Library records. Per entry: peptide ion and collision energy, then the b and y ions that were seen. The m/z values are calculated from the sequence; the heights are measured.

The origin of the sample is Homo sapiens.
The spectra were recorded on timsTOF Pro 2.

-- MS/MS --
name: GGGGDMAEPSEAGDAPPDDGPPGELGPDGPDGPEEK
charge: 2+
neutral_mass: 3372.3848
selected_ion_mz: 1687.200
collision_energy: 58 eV
502.251(149) <y4>
546.198(681) <b7>
559.272(943) <y5>
674.299(716) <y6>
771.352(489) <y7>
828.373(475) <y8>
859.325(1000) <b10>
988.368(837) <b11>
1040.453(837) <y10>
1059.405(709) <b12>
1097.475(312) <y11>
1210.559(624) <y12>
1231.453(993) <b14>
1302.490(454) <b15>

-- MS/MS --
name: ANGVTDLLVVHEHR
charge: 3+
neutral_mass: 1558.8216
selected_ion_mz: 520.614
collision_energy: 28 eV
312.178(691) <y2>
445.254(669) <y7²⁺>
501.796(846) <y8²⁺>
578.279(728) <y4>
609.833(1000) <y10²⁺>
659.367(801) <y11²⁺>
677.348(610) <y5>
776.416(375) <y6>
1117.611(632) <y9>

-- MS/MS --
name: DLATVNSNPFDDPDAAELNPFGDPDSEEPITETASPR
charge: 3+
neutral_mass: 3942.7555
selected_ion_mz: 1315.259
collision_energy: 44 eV
272.172(818) <y2>
359.204(688) <y3>
486.261(896) <y9²⁺>
531.289(591) <y5>
660.331(624) <y6>
701.346(701) <b7>
764.860(513) <y14²⁺>
815.389(338) <b8>
912.442(649) <b9>
971.516(468) <y9>
972.945(1000) <y18²⁺>
1029.966(559) <y19²⁺>
1100.558(422) <y10>
1151.030(734) <y21²⁺>
1174.537(688) <b11>
1289.564(338) <b12>
1528.713(286) <y14>
1565.194(604) <y29²⁺>

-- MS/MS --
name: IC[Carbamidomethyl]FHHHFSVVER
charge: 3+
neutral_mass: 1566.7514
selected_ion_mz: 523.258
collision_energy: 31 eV
274.122(328) <b2>
437.233(401) <y7²⁺>
502.298(254) <y4>
505.762(293) <y8²⁺>
589.330(1000) <y5>
647.826(449) <y10²⁺>
695.308(105) <b5>
727.841(533) <y11²⁺>
736.399(752) <y6>
873.458(265) <y7>
1010.517(415) <y8>